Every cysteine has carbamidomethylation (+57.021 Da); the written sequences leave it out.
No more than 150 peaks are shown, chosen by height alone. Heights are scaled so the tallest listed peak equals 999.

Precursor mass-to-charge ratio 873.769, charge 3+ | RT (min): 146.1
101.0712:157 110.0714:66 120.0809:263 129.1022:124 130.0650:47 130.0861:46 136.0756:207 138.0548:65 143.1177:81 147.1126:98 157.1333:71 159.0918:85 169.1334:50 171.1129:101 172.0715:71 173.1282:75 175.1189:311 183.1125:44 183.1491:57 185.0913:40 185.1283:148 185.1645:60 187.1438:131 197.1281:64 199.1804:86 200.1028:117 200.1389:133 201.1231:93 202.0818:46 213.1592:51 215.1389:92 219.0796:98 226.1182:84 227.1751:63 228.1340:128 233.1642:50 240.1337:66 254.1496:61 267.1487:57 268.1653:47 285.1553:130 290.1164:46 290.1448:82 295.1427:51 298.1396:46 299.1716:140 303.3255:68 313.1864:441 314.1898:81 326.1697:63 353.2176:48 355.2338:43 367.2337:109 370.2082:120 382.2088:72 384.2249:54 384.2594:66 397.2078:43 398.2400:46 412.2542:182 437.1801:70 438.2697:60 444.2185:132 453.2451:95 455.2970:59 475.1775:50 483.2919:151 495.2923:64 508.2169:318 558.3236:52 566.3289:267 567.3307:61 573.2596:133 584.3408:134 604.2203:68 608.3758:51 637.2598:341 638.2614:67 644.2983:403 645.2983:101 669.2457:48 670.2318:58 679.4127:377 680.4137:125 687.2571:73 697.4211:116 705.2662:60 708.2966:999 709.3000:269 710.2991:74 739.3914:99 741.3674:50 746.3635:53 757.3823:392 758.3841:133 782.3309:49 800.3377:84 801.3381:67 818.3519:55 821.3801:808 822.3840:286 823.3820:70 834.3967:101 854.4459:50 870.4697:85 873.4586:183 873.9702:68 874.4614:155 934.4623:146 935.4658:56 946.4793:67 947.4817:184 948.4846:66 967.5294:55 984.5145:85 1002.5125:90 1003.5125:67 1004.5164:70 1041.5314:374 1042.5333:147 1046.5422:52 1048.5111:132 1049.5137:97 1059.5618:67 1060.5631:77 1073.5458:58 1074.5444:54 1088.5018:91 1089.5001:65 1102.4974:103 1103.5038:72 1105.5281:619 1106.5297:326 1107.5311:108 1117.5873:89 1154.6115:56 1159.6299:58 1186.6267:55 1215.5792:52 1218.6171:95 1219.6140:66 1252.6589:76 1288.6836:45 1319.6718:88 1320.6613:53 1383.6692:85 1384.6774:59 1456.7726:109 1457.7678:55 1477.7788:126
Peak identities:
175.1189	y1
290.1448	y2
437.1801	y3
508.2169	y4
637.2598	y5
708.2966	y6
821.3801	y7
934.4623	y8
1048.5111	y9
1105.5281	y10
1218.6171	y11
185.1283	b2
313.1864	b3
412.2542	b4
483.2919	b5
584.3408	b6
697.4211	b7
444.2185	y4-64
573.2596	y5-64
644.2983	y6-64
757.3823	y7-64
870.4697	y8-64
984.5145	y9-64
1041.5314	y10-64
1088.5018	y10-17
1154.6115	y11-64
566.3289	b6-18
679.4127	b7-18
1383.6692	b14-18
157.1333	a2
384.2594	a4
455.2970	a5
143.1177	internal-VA-28
171.1129	internal-VA
172.0715	internal-GN
173.1282	internal-IS-28
183.1125	internal-IS-18
187.1438	internal-TI-28
197.1281	internal-TI-18
199.1804	internal-LI-28
200.1028	internal-AQ
200.1389	internal-QV-28
201.1231	internal-IS
202.0818	internal-NS
215.1389	internal-TI
219.0796	internal-AM(ox)
227.1751	internal-LI
228.1340	internal-QV
285.1553	internal-IGN
299.1716	internal-AQV
370.2082	internal-AQVA
398.2400	internal-IGNL
101.0712	immonium Q
314.1898	b3 iso1
567.3307	b6-18 iso1
638.2614	y5 iso1
645.2983	y6-64 iso1
680.4137	b7-18 iso1
709.3000	y6 iso1
710.2991	y6 iso2
758.3841	y7-64 iso1
822.3840	y7 iso1
823.3820	y7 iso2
935.4658	y8 iso1
1042.5333	y10-64 iso1
1049.5137	y9 iso1
1089.5001	y10-17 iso1
1106.5297	y10 iso1
1107.5311	y10 iso2
1219.6140	y11 iso1
1384.6774	b14-18 iso1
Candidate sequences:
* IAQVATISANSDETIGNLIAEAM(ox)DR (confidence 99%)
Modified residues: oxidation on M23
Chemical formula: C108H183N31O42S
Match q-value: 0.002
Termini: one end was not made by the enzyme
Order not shown by the fragments: I1-A2, S8-T14

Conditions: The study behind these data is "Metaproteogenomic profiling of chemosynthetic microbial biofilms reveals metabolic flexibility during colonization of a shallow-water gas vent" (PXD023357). Protein digestion was performed with trypsin.